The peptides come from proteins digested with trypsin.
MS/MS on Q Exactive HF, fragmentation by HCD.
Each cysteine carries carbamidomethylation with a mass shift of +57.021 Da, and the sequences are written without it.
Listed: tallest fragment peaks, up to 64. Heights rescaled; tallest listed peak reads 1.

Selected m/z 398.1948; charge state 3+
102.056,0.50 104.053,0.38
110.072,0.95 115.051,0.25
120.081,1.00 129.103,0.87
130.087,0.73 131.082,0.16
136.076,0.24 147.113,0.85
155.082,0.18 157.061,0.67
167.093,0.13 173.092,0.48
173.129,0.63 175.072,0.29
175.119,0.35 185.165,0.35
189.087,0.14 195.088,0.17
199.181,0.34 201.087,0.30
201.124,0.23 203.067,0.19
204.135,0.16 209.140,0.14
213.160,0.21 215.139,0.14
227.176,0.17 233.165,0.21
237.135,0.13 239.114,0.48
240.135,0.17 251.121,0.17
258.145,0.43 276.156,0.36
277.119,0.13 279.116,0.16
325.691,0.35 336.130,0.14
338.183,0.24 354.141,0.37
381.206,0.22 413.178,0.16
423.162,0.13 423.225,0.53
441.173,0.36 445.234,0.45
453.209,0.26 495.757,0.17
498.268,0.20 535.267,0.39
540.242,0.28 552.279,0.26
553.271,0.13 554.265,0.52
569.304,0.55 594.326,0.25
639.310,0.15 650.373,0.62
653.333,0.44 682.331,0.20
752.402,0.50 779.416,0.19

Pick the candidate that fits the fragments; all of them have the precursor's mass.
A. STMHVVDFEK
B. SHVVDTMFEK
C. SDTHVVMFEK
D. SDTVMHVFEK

C
The matched b and y ions number 5 for A, 6 for B, 13 for C and 7 for D.

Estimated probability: 99%
Fragment assignments: 147.113 (y1); 276.156 (y2); 423.225 (y3); 554.265 (y4); 653.333 (y5); 752.402 (y6); 445.234 (y7++); 495.757 (y8++); 553.271 (y9++); 203.067 (b2); 441.173 (b4); 540.242 (b5); 639.310 (b6); 129.103 (y1-H2O); 130.087 (y1-NH3); 258.145 (y2-H2O); 423.162 (b4-H2O); 175.072 (a2); 413.178 (a4); 209.140 (int. HV-CO); 237.135 (int. HV); 239.114 (int. TH); 251.121 (int. MF-CO); 277.119 (int. FE); 279.116 (int. MF); 336.130 (int. DTH-H2O); 338.183 (int. THV); 354.141 (int. DTH); 453.209 (int. DTHV); 102.056 (E immonium); 104.053 (M immonium); 110.072 (H immonium); 120.081 (F immonium)